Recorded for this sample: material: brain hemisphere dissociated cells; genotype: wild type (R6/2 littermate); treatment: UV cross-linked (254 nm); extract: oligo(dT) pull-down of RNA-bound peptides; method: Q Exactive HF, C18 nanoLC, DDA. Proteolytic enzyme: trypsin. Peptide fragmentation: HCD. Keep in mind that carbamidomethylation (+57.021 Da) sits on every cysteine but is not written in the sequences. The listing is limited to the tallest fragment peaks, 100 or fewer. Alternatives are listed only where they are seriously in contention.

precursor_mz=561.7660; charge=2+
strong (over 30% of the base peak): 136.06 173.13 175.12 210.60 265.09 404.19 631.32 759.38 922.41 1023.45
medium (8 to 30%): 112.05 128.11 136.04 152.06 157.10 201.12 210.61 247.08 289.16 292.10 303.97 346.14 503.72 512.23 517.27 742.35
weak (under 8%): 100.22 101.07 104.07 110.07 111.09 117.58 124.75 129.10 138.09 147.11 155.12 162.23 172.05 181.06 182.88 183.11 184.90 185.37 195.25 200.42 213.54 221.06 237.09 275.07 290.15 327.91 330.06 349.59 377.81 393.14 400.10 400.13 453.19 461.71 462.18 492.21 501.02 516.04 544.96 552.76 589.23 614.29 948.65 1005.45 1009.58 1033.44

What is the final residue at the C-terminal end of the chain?
R, that is, arginine.

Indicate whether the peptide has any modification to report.
Yes, it is modified: dioxidation on M3.

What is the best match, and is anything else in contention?
VTM[+31.9898]QNLNDR 0.90

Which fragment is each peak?
immonium Q (101.07), a2 (173.13), y1 (175.12), b2-18 (183.11), b2 (201.12), internal TM[+31.9898]-28 (237.09), internal TM[+31.9898]-18 (247.08), internal TM[+31.9898] (265.09), y2 (290.15), internal M[+31.9898]Q (292.10), b3-18 (346.14), internal TM[+31.9898]Q (393.14), y3 (404.19), y7-17(2+) (453.19), y7(2+) (461.71), b4 (492.21), y8-17(2+) (503.72), y8(2+) (512.23), y4 (517.27), precursor-18(2+) (552.76), b5-17 (589.23), y5-17 (614.29), y5 (631.32), y6-17 (742.35), y6 (759.38), y7 (922.41), y8-18 (1005.45), y8 (1023.45)

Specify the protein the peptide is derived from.
Keratin, type I cytoskeletal 25 (Krt25, Q8VCW2), residues 77 to 85 (not unique: other genes encoding it, 9).

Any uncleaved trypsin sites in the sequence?
It has none.

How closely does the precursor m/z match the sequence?
The calculated value is m/z 561.7640, and the resulting error is +3.5 ppm.